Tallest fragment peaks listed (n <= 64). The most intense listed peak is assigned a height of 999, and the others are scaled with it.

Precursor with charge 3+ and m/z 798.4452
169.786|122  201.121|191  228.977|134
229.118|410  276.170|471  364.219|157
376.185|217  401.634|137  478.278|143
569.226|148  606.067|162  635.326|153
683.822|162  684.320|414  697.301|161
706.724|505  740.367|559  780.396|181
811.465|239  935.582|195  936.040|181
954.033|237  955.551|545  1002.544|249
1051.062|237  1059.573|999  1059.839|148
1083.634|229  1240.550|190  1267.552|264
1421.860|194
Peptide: FKPNGEVAEGPAIKPLKQIKND
Confidence: strong
Chemical formula: C108H177N29O32
Error: +1.0 ppm
Intensity explained: 58%
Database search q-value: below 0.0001
Source protein: Rieske [2Fe-2S] oxygenase (BATR1942_02845, A0ABM5LUR7)
Position in protein: 489-510
Species: Bacillus atrophaeus
Explained peaks: int. EV-28 = 201.121, int. EV = 229.118, b(2) = 276.170, y(3) = 376.185, y(8)^2+ = 478.278, y(20)^3+ = 706.724, y(15)^2+ = 811.465, y(18)^2+ = 954.033, y(8) = 955.551, y(19)-17^2+ = 1002.544, y(20)-17^2+ = 1051.062, y(20)^2+ = 1059.573, y(9) = 1083.634, y(13) = 1421.860

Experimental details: The sample was taken from Bacillus atrophaeus ATCC 9372. Recorded for this sample: strain: ATCC 9372; material: spores; extract: SDS-PAGE single band, trypsin digest. Digestion enzyme: trypsin. Acquisition instrument: Q Exactive HF.